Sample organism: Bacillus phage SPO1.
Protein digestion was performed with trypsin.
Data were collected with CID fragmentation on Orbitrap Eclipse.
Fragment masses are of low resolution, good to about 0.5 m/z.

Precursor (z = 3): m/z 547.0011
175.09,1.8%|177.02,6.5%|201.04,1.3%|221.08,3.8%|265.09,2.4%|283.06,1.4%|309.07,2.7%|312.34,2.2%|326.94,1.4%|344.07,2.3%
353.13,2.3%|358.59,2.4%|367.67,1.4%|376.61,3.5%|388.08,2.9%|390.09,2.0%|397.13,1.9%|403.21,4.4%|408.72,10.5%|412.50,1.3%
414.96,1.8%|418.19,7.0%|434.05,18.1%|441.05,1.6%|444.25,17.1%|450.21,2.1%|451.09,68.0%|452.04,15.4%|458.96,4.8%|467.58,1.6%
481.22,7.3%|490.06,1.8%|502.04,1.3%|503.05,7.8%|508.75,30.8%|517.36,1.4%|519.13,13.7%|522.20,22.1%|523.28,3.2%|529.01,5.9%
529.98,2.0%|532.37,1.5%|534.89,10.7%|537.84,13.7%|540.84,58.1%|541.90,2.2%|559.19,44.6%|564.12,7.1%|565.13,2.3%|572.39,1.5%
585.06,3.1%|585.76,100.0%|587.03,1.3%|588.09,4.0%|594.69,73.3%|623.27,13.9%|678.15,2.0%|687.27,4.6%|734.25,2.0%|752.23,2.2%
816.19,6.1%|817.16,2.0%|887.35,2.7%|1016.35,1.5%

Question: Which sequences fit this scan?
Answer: (tmtpro)-ALVVEAETAK(tmtpro) (confident, 99%)

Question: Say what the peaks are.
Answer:
- 585.76: b9-H2O++
- 594.69: b9++
- 451.09: y1
- 540.84: precursor-H2O+++
- 559.19: b8++
- 508.75: b7++
- 522.20: y2
- 434.05: y1-NH3
- 444.25: b6++
- 452.04: y1 M+1
- 623.27: y3
- 408.72: b5++
- 687.27: b4
- 403.21: y5-H2O++
- 588.09: b3
- 376.61: y4++
- 523.28: y2 M+1
- 887.35: b6
- 752.23: y4